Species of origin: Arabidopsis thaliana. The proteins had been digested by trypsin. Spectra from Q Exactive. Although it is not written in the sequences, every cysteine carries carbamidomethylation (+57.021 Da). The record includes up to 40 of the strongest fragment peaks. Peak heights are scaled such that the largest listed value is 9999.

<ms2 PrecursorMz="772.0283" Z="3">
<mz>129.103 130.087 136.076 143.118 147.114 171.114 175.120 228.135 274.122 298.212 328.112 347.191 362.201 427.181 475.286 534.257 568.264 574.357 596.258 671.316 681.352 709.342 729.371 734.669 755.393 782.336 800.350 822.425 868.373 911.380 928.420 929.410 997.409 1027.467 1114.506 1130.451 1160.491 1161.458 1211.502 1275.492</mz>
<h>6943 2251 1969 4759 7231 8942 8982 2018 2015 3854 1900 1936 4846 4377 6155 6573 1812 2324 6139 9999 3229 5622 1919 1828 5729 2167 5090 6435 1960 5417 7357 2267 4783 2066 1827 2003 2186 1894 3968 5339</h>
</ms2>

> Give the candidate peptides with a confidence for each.
* ICANHLISSGM(ox)SVQEHSGNEK	99%

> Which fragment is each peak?
y1-H2O 129.103, y1-NH3 130.087, y1 147.114, int(VQ) 228.135, b2 274.122, y5 534.257, a5 568.264, b5 596.258, y6 671.316, a6 681.352, b6 709.342, y7-H2O 782.336, y7 800.350, b7 822.425, y8-NH3 911.380, y8 928.420, y9 1027.467, y10 1114.506